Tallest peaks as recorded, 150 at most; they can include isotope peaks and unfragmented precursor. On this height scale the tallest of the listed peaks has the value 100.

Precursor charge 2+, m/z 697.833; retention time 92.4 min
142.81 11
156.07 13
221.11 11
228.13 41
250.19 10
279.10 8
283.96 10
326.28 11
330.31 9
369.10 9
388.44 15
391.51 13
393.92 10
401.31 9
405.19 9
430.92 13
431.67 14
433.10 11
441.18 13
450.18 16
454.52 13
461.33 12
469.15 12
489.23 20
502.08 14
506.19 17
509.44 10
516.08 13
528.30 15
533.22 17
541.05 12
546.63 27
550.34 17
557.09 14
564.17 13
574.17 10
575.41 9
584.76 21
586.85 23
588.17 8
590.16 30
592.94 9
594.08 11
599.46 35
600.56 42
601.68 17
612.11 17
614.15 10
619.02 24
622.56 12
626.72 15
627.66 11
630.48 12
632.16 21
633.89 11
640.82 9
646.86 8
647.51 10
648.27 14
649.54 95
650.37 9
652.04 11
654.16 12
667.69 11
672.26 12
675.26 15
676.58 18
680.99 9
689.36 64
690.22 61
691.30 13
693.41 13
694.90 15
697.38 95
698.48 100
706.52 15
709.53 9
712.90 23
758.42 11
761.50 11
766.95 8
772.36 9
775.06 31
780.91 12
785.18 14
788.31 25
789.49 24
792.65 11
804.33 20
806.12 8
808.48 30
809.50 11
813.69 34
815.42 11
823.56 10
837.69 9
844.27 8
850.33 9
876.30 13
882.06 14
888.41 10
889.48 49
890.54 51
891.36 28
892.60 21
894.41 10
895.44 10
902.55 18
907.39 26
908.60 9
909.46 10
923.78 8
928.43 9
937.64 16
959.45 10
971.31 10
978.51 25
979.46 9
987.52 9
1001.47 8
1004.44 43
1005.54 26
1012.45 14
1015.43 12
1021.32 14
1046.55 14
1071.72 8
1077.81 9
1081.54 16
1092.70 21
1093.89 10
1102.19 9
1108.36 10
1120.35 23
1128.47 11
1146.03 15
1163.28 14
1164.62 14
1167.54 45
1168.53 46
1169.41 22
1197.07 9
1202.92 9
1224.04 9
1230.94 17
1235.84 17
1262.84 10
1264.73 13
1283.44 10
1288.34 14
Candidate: LNYDTVTFDGLH
Estimated confidence: 0.99
Alternatives: nothing close
Formula: C63H91N15O21; Calculated mass: 1393.6514 Da; Backbone bonds with an ion: 7 of 11; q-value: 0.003; Protein's organism: Homo sapiens; Observed mass: 1393.651 Da; Stretches of unproven order: L1-N2, T7-F8, D9-L11
Peak assignments: y1 = 156.07; b2 = 228.13; y4 = 441.18; b4-NH3 = 489.23; b4 = 506.19; b5-NH3 = 590.16; y6 = 689.36; y7 = 788.31; y8 = 889.48; y9 = 1004.44; y9 13C = 1005.54; y10 = 1167.54

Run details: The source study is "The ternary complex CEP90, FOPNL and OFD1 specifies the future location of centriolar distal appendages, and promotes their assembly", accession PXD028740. Sampled organism(s): Homo sapiens. Sample details: strain: HEK293 Flp-In T-REx; material: centrosome-nucleus complexes; extract: streptavidin pull-down (BioID). Proteins were subjected to digestion with trypsin. Precursors were fragmented using CID; instrument: Orbitrap Fusion. Low-resolution MS/MS; allow 0.5 m/z on fragment masses.